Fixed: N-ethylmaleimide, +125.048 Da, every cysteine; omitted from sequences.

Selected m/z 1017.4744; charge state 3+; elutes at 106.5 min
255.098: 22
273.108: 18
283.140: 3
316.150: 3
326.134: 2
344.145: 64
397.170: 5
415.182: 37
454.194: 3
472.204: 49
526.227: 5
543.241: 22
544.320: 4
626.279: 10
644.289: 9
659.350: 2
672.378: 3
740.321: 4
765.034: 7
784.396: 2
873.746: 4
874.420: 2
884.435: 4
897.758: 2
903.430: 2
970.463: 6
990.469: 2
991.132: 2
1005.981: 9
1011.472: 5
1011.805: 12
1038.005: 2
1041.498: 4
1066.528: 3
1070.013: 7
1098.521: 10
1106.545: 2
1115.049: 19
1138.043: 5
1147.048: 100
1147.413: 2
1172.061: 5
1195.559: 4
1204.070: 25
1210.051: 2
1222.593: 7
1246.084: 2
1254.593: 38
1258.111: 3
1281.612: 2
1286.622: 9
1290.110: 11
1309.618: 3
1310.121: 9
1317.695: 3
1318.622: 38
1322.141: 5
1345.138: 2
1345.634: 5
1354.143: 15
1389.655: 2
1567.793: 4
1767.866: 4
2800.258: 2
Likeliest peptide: [Acetyl]-TEAAGATNPGGAAGDAESYGKEM[Oxidation]ALQSGRPK [0.99]
PTMs: acetylation on the N-terminus and oxidation on M23
Calculated monoisotopic mass: 3049.4047 Da
Mass error: -1.1 ppm
Share of listed intensity explained: 94%
Bonds covered: 17 of 30
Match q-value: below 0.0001
Peak identities: y5 = 544.320, y6 = 672.378, y12 = 1317.695, y12²⁺ = 659.350, y14 = 1567.793, y14²⁺ = 784.396, y16 = 1767.866, y16²⁺ = 884.435, y18²⁺ = 970.463, y19²⁺ = 1005.981, y20²⁺ = 1041.498, y21²⁺ = 1070.013, y22²⁺ = 1098.521, y23²⁺ = 1147.048, y24²⁺ = 1204.070, y25²⁺ = 1254.593, y26²⁺ = 1290.110, y27²⁺ = 1318.622, y28²⁺ = 1354.143, y29²⁺ = 1389.655, b2 = 273.108, b3 = 344.145, b4 = 415.182, b5 = 472.204, b6 = 543.241, b7 = 644.289, y21-CH4SO²⁺ = 1038.005, y22-CH4SO²⁺ = 1066.528, y23-CH4SO²⁺ = 1115.049, y23-H2O²⁺ = 1138.043, y24-NH3²⁺ = 1195.559, y25-CH4SO²⁺ = 1222.593, y25-NH3²⁺ = 1246.084, y26-CH4SO²⁺ = 1258.111, y27-CH4SO²⁺ = 1286.622, y27-H2O²⁺ = 1309.618, y27-NH3²⁺ = 1310.121, y28-CH4SO²⁺ = 1322.141, y28-H2O²⁺ = 1345.138, y28-NH3²⁺ = 1345.634, b2-H2O = 255.098, b3-H2O = 326.134, b4-H2O = 397.170, b5-H2O = 454.194, b7-H2O = 626.279, b8-H2O = 740.321, a3 = 316.150, parent-H2O³⁺ = 1011.472, parent-NH3³⁺ = 1011.805, internal PGGA = 283.140

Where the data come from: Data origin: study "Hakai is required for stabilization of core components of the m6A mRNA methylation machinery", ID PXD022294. Taxonomy: Drosophila melanogaster. Sample details: strain: S2R+; material: cells; genotype: control knockdown (lacZ dsRNA). Proteolysis: trypsin. The peptide ions were fragmented by HCD; the mass spectrometer was Q Exactive Plus.